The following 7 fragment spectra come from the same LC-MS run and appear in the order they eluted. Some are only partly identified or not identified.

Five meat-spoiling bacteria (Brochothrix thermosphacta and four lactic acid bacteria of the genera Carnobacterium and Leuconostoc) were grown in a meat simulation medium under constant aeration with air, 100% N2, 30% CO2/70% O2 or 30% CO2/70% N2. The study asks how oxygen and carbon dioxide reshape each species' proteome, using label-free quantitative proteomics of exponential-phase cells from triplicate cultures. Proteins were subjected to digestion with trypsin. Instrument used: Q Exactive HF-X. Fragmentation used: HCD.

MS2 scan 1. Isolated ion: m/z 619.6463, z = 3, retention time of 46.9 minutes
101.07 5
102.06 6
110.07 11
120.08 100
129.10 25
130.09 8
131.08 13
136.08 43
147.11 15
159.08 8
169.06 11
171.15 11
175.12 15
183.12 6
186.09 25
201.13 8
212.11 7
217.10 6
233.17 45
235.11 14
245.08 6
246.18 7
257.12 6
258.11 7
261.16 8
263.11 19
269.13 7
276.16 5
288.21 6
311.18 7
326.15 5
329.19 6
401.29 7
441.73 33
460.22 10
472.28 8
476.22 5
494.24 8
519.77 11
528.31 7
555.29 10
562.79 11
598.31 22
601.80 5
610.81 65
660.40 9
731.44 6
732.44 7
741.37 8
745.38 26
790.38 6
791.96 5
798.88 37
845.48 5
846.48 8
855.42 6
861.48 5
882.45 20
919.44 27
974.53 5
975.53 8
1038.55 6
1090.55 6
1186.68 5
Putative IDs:
* FLN[+0.9840]GGYEDVKNELTEK	0.75
Marked peaks:
101.07 5 ?
102.06 6 imm(E)
110.07 11 ?
120.08 100 imm(F)
129.10 25 y1-H2O
130.09 8 y1-NH3
131.08 13 ?
136.08 43 imm(Y)
147.11 15 y1
159.08 8 ?
169.06 11 ?
171.15 11 ?
175.12 15 ?
183.12 6 ?
186.09 25 ?
201.13 8 ?
212.11 7 ?
217.10 6 ?
233.17 45 a2
235.11 14 ?
245.08 6 ?
246.18 7 ?
257.12 6 ?
258.11 7 ?
261.16 8 b2
263.11 19 ?
269.13 7 ?
276.16 5 y2
288.21 6 ?
311.18 7 ?
326.15 5 ?
329.19 6 ?
401.29 7 ?
441.73 33 ?
460.22 10 ?
472.28 8 y4-H2O
476.22 5 ?
494.24 8 ?
519.77 11 ?
528.31 7 ?
555.29 10 ?
562.79 11 ?
598.31 22 ?
601.80 5 ?
610.81 65 ?
660.40 9 ?
731.44 6 ?
732.44 7 ?
741.37 8 y13^2
745.38 26 ?
790.38 6 y14-NH3^2
791.96 5 ?
798.88 37 y14^2
845.48 5 ?
846.48 8 ?
855.42 6 y15^2
861.48 5 y7
882.45 20 ?
919.44 27 ?
974.53 5 ?
975.53 8 ?
1038.55 6 ?
1090.55 6 ?
1186.68 5 ?

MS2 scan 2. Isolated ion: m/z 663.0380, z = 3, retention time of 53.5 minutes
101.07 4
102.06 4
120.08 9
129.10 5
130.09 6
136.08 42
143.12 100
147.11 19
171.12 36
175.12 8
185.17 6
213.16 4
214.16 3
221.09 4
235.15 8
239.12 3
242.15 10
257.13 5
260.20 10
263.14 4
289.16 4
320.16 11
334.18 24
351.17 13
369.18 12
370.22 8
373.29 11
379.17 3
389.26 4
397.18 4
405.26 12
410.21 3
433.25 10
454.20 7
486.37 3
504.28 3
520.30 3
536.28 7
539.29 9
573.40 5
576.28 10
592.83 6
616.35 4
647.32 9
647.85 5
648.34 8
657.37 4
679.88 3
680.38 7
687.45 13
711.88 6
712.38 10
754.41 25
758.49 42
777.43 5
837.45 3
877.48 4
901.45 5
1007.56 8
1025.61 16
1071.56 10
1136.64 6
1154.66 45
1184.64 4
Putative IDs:
* IGYVIQQIGLM[+15.9949]PHMTIR as its M+1 isotope	0.99
Cleavages seen: 10 of 16 | Order taken from the database: I1-G2, I5-Q7, G9-L10, P12-H13, T15-I16
Marked peaks:
101.07 4 imm(Q)
102.06 4 ?
120.08 9 ?
129.10 5 ?
130.09 6 ?
136.08 42 imm(Y)
143.12 100 a2
147.11 19 ?
171.12 36 b2
175.12 8 y1
185.17 6 int(VI-CO)
213.16 4 int(VI)
214.16 3 int(IQ-CO)
221.09 4 int(GY)
235.15 8 int(YV-CO)
239.12 3 ?
242.15 10 int(IQ)
257.13 5 int(QQ)
260.20 10 ?
263.14 4 int(YV)
289.16 4 ?
320.16 11 int(GYV)
334.18 24 b3
351.17 13 ?
369.18 12 ?
370.22 8 int(IQQ)
373.29 11 ?
379.17 3 ?
389.26 4 y3
397.18 4 ?
405.26 12 a4
410.21 3 ?
433.25 10 b4
454.20 7 ?
486.37 3 ?
504.28 3 y9-CH4SO^2
520.30 3 y4
536.28 7 y9^2
539.29 9 ?
573.40 5 ?
576.28 10 ?
592.83 6 y10^2
616.35 4 ?
647.32 9 ?
647.85 5 y11-H2O^2
648.34 8 y11-NH3^2
657.37 4 b6-NH3
679.88 3 ?
680.38 7 ?
687.45 13 ?
711.88 6 y12-H2O^2
712.38 10 y12-NH3^2
754.41 25 y6
758.49 42 ?
777.43 5 y13^2
837.45 3 y7-CH4SO
877.48 4 ?
901.45 5 y7
1007.56 8 y9-CH4SO
1025.61 16 ?
1071.56 10 y9
1136.64 6 ?
1154.66 45 ?
1184.64 4 y10

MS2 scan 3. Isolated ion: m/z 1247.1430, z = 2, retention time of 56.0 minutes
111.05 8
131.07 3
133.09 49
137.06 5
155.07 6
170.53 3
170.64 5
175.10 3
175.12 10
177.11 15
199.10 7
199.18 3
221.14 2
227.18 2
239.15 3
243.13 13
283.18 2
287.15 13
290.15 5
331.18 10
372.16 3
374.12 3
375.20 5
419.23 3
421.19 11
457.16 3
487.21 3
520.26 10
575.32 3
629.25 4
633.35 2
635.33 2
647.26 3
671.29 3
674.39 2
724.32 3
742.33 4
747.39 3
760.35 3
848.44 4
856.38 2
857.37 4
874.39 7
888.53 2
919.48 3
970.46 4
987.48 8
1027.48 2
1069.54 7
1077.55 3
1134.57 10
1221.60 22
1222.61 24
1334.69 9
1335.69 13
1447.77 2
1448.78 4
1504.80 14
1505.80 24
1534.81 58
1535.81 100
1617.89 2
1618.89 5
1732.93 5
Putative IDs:
* IDEETTANIGLISGGTATNIVMDR as its M+2 isotope	0.99
Cleavages seen: 17 of 23 | Order taken from the database: I1-E4, T5-A7, G15-T16
Marked peaks:
111.05 8 ?
131.07 3 ?
133.09 49 ?
137.06 5 ?
155.07 6 ?
170.53 3 ?
170.64 5 ?
175.10 3 ?
175.12 10 y1
177.11 15 ?
199.10 7 ?
199.18 3 ?
221.14 2 ?
227.18 2 ?
239.15 3 ?
243.13 13 ?
283.18 2 ?
287.15 13 ?
290.15 5 y2
331.18 10 ?
372.16 3 ?
374.12 3 int(DEE)
375.20 5 ?
419.23 3 ?
421.19 11 y3
457.16 3 ?
487.21 3 b4
520.26 10 y4
575.32 3 ?
629.25 4 ?
633.35 2 y5
635.33 2 ?
647.26 3 ?
671.29 3 b6-H2O
674.39 2 ?
724.32 3 ?
742.33 4 b7-H2O
747.39 3 y6
760.35 3 b7
848.44 4 y7
856.38 2 b8-H2O
857.37 4 b8-NH3
874.39 7 b8
888.53 2 ?
919.48 3 y8
970.46 4 ?
987.48 8 b9
1027.48 2 b10-NH3
1069.54 7 ?
1077.55 3 y10
1134.57 10 y11
1221.60 22 y12
1222.61 24 y12 13C
1334.69 9 y13
1335.69 13 y13 13C
1447.77 2 y14
1448.78 4 y14 13C
1504.80 14 y15
1505.80 24 y15 13C
1534.81 58 ?
1535.81 100 ?
1617.89 2 y16
1618.89 5 y16 13C
1732.93 5 ?

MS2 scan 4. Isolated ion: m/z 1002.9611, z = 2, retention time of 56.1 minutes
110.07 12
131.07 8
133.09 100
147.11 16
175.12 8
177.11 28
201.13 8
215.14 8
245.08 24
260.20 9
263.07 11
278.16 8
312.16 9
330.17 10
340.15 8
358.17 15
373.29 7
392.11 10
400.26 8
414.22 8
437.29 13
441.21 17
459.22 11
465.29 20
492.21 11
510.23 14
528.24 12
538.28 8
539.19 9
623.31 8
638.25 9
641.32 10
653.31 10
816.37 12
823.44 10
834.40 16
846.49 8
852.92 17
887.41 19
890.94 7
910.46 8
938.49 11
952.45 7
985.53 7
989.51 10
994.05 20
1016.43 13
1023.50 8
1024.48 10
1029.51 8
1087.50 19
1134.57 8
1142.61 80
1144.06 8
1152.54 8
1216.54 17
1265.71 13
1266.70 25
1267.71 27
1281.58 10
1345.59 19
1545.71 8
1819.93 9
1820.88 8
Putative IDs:
* EDLTSLEEAEAYDM[+15.9949]LMK as its M+1 isotope	0.95
Cleavages seen: 12 of 16 | Order taken from the database: E1-D2, S5-L6, A9-E10, M14-L15
Marked peaks:
110.07 12 ?
131.07 8 ?
133.09 100 ?
147.11 16 y1
175.12 8 ?
177.11 28 ?
201.13 8 ?
215.14 8 ?
245.08 24 b2
260.20 9 ?
263.07 11 ?
278.16 8 y2
312.16 9 ?
330.17 10 a3
340.15 8 b3-H2O
358.17 15 b3
373.29 7 ?
392.11 10 ?
400.26 8 ?
414.22 8 ?
437.29 13 ?
441.21 17 b4-H2O
459.22 11 b4
465.29 20 ?
492.21 11 ?
510.23 14 ?
528.24 12 b5-H2O
538.28 8 y4
539.19 9 ?
623.31 8 ?
638.25 9 ?
641.32 10 b6-H2O
653.31 10 y5
816.37 12 y6
823.44 10 ?
834.40 16 ?
846.49 8 ?
852.92 17 ?
887.41 19 y7
890.94 7 ?
910.46 8 ?
938.49 11 ?
952.45 7 ?
985.53 7 ?
989.51 10 ?
994.05 20 ?
1016.43 13 ?
1023.50 8 y9-CH4SO
1024.48 10 ?
1029.51 8 ?
1087.50 19 y9
1134.57 8 ?
1142.61 80 ?
1144.06 8 ?
1152.54 8 y10-CH4SO
1216.54 17 y10
1265.71 13 ?
1266.70 25 ?
1267.71 27 ?
1281.58 10 y11-CH4SO
1345.59 19 y11
1545.71 8 y13
1819.93 9 ?
1820.88 8 ?

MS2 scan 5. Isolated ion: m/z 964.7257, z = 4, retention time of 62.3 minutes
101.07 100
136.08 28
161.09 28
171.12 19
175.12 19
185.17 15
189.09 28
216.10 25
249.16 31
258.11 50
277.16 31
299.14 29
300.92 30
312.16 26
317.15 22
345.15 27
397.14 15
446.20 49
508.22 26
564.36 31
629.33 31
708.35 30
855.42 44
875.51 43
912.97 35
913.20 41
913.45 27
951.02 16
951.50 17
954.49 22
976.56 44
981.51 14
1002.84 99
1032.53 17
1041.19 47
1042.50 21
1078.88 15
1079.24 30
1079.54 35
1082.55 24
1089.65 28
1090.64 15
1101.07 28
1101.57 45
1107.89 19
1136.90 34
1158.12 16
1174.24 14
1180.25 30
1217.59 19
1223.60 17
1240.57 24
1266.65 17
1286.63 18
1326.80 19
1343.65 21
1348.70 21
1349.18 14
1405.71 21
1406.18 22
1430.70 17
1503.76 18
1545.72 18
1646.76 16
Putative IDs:
* TSQESSLDPVDYSMLHYGLEHEM[+15.9949]VITPVDYLLR as its M+2 isotope	0.95
Cleavages seen: 16 of 32 | Order taken from the database: T1-S2, P9-V10, D11-Y12, S13-L15, Y17-V24, P27-D29, Y30-L32
Marked peaks:
101.07 100 imm(Q)
136.08 28 imm(Y)
161.09 28 a2
171.12 19 ?
175.12 19 y1
185.17 15 ?
189.09 28 b2
216.10 25 ?
249.16 31 ?
258.11 50 ?
277.16 31 ?
299.14 29 b3-H2O
300.92 30 ?
312.16 26 int(DPV)
317.15 22 b3
345.15 27 int(SQE)
397.14 15 ?
446.20 49 b4
508.22 26 ?
564.36 31 y4
629.33 31 ?
708.35 30 ?
855.42 44 ?
875.51 43 y7
912.97 35 ?
913.20 41 ?
913.45 27 ?
951.02 16 ?
951.50 17 ?
954.49 22 ?
976.56 44 y8
981.51 14 ?
1002.84 99 y25^3
1032.53 17 y17^2
1041.19 47 y26^3
1042.50 21 ?
1078.88 15 y27^3
1079.24 30 ?
1079.54 35 ?
1082.55 24 ?
1089.65 28 y9
1090.64 15 ?
1101.07 28 y18^2
1101.57 45 y18^2 13C
1107.89 19 y28^3
1136.90 34 y29^3
1158.12 16 ?
1174.24 14 ?
1180.25 30 ?
1217.59 19 ?
1223.60 17 ?
1240.57 24 ?
1266.65 17 y21^2
1286.63 18 ?
1326.80 19 ?
1343.65 21 ?
1348.70 21 ?
1349.18 14 ?
1405.71 21 y23^2
1406.18 22 ?
1430.70 17 ?
1503.76 18 y25^2
1545.72 18 ?
1646.76 16 ?

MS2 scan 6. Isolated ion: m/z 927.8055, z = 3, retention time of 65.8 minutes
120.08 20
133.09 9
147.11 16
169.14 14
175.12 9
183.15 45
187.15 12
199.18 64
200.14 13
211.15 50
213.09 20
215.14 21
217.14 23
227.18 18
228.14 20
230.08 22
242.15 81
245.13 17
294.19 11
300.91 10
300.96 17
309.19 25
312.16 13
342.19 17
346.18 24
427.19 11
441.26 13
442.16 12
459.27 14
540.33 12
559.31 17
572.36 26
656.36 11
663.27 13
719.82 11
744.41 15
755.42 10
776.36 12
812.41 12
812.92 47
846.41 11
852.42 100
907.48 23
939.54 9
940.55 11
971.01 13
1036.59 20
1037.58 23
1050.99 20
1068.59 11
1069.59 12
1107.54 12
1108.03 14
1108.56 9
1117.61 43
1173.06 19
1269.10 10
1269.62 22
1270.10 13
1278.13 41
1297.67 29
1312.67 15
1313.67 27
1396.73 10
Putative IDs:
* LIPLMITNGMDGEQLPIYGDGLNIR with a calcium ion in place of two protons (+37.947 Da) (unlocalised)	0.40
Marked peaks:
120.08 20 ?
133.09 9 ?
147.11 16 ?
169.14 14 ?
175.12 9 y1
183.15 45 ?
187.15 12 ?
199.18 64 a2
200.14 13 ?
211.15 50 ?
213.09 20 ?
215.14 21 ?
217.14 23 ?
227.18 18 b2
228.14 20 ?
230.08 22 int(GDG)
242.15 81 ?
245.13 17 ?
294.19 11 ?
300.91 10 ?
300.96 17 ?
309.19 25 ?
312.16 13 ?
342.19 17 int(PLM)
346.18 24 int(MIT)
427.19 11 ?
441.26 13 ?
442.16 12 ?
459.27 14 int(LMIT)
540.33 12 ?
559.31 17 y10^2
572.36 26 y5
656.36 11 ?
663.27 13 ?
719.82 11 ?
744.41 15 y7
755.42 10 ?
776.36 12 ?
812.41 12 ?
812.92 47 ?
846.41 11 ?
852.42 100 y23^3
907.48 23 y8
939.54 9 ?
940.55 11 ?
971.01 13 ?
1036.59 20 ?
1037.58 23 ?
1050.99 20 y19^2
1068.59 11 ?
1069.59 12 ?
1107.54 12 y20^2
1108.03 14 ?
1108.56 9 ?
1117.61 43 y10
1173.06 19 y21^2
1269.10 10 ?
1269.62 22 y23-NH3^2
1270.10 13 ?
1278.13 41 y23^2
1297.67 29 ?
1312.67 15 ?
1313.67 27 ?
1396.73 10 ?

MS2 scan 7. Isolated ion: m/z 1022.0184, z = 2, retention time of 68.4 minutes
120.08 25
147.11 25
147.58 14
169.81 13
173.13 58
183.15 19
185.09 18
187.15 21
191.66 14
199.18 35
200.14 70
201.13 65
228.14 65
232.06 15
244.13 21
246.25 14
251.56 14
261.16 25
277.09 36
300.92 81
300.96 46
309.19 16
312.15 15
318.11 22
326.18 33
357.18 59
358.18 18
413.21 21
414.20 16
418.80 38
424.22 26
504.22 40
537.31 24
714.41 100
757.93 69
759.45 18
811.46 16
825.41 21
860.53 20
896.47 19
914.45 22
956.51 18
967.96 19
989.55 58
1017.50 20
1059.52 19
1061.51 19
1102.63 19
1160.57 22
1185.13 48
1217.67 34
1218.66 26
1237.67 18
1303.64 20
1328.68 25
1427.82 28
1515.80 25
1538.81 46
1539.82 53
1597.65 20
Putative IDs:
* NIEM[+15.9949]PITEAIYDVLYNK as its M+1 isotope	0.90
Cleavages seen: 8 of 16 | Order taken from the database: N1-I2, P5-I6, T7-V13
Marked peaks:
120.08 25 ?
147.11 25 y1
147.58 14 ?
169.81 13 ?
173.13 58 ?
183.15 19 ?
185.09 18 ?
187.15 21 ?
191.66 14 ?
199.18 35 ?
200.14 70 a2
201.13 65 ?
228.14 65 b2
232.06 15 ?
244.13 21 y2-NH3
246.25 14 ?
251.56 14 ?
261.16 25 y2
277.09 36 ?
300.92 81 ?
300.96 46 ?
309.19 16 ?
312.15 15 ?
318.11 22 ?
326.18 33 ?
357.18 59 b3
358.18 18 ?
413.21 21 ?
414.20 16 ?
418.80 38 ?
424.22 26 y3
504.22 40 b4
537.31 24 y4
714.41 100 ?
757.93 69 ?
759.45 18 ?
811.46 16 ?
825.41 21 ?
860.53 20 ?
896.47 19 y7-H2O
914.45 22 ?
956.51 18 ?
967.96 19 ?
989.55 58 ?
1017.50 20 ?
1059.52 19 ?
1061.51 19 ?
1102.63 19 ?
1160.57 22 ?
1185.13 48 ?
1217.67 34 ?
1218.66 26 ?
1237.67 18 ?
1303.64 20 ?
1328.68 25 y11
1427.82 28 ?
1515.80 25 ?
1538.81 46 y13
1539.82 53 y13 13C
1597.65 20 ?